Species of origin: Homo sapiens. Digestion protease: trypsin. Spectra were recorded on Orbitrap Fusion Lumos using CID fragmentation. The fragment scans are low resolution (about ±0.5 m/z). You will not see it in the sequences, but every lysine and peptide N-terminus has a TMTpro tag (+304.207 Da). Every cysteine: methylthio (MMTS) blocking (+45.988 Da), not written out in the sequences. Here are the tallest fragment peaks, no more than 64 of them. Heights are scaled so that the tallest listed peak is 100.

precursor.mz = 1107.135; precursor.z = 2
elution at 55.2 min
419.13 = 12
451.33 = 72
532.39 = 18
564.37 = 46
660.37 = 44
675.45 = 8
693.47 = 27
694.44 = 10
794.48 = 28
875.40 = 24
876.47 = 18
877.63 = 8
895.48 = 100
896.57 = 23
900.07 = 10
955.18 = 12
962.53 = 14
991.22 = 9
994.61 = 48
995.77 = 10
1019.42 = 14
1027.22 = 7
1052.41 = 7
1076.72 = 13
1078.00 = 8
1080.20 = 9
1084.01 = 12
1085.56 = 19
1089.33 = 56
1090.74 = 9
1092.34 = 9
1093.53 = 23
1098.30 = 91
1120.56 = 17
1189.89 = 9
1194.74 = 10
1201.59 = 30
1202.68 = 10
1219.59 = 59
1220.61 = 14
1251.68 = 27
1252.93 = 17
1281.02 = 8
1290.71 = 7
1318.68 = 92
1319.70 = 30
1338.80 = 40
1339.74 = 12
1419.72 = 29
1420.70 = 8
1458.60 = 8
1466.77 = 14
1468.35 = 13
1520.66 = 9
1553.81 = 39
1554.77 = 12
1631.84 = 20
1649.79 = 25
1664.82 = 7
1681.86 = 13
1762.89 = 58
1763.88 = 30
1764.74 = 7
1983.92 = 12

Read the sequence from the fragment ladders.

The precursor, m/z 1107.135 with charge state 2+, has neutral mass 2212.255 Da.

y-ion ladder, read starting at the C-terminus, from H2O plus a proton (19.018):
y1 451.33: +432.31 = K(+304.21)
y2 564.37: +113.04 = L/I
y3 693.47: +129.10 = E
y4 794.48: +101.01 = T
y5 895.48: +101.00 = T
y6 994.61: +99.13 = V
y7 1093.53: +98.92 = V
y8 1194.74: +101.21 = T
y9 1251.68: +56.94 = G
y10 1338.80: +87.12 = S
y11 1466.77: +127.97 = Q
y12 1553.81: +87.04 = S
y13 1681.86: +128.05 = Q
From the end of the y ladder to the whole peptide (MH+): 531.40 = maybe A + R, or L/I + N, or Q + V, after taking off the terminal +304.21; order not shown

b-ion series, N-terminus onward, starting at 1.007 (a proton):
b(n) 419.13: +418.12 = a gap consistent with N, or G + G, after taking off the terminal +304.21
b(n) 532.39: +113.26 = L/I
b(n) 660.37: +127.98 = Q
b(n) 875.40: +215.03 = maybe N + T, or Q + S; order not shown
b(n) 962.53: +87.13 = S
b(n) 1019.42: +56.89 = G
b(n) 1120.56: +101.14 = T
b(n) 1219.59: +99.03 = V
b(n) 1318.68: +99.09 = V
b(n) 1419.72: +101.04 = T
b(n) 1520.66: +100.94 = T
b(n) 1649.79: +129.13 = E
b(n) 1762.89: +113.10 = L/I
From: last b ion; to: whole peptide (MH+ - H2O); difference: 432.36 = K(+304.21)

From these steps alone: [418.12]LQSQSGTVVTTELK. I and L are not distinguished.

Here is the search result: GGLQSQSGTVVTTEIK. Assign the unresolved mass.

(+304.21)-GG accounts for the 418.12 gap (calc. 418.250).
Calculated mass 2212.256 Da; observed 2212.255 Da.

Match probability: 99%
Peak annotations: 419.13 b2; 451.33 y1; 532.39 b3; 564.37 y2; 660.37 b4; 675.45 y3-H2O; 693.47 y3; 694.44 y3 iso1; 794.48 y4; 875.40 b6; 895.48 y5; 896.57 y5 iso1; 962.53 b7; 994.61 y6; 995.77 y6 iso1; 1019.42 b8; 1093.53 y7; 1098.30 precursor-H2O²⁺; 1120.56 b9; 1194.74 y8; 1201.59 b10-H2O; 1202.68 b10-H2O iso1; 1219.59 b10; 1220.61 b10 iso1; 1251.68 y9; 1290.71 a11; 1318.68 b11; 1319.70 b11 iso1; 1338.80 y10; 1339.74 y10 iso1; 1419.72 b12; 1420.70 b12 iso1; 1466.77 y11; 1520.66 b13; 1553.81 y12; 1554.77 y12 iso1; 1631.84 b14-H2O; 1649.79 b14; 1664.82 y13-NH3; 1681.86 y13; 1762.89 b15; 1763.88 b15 iso1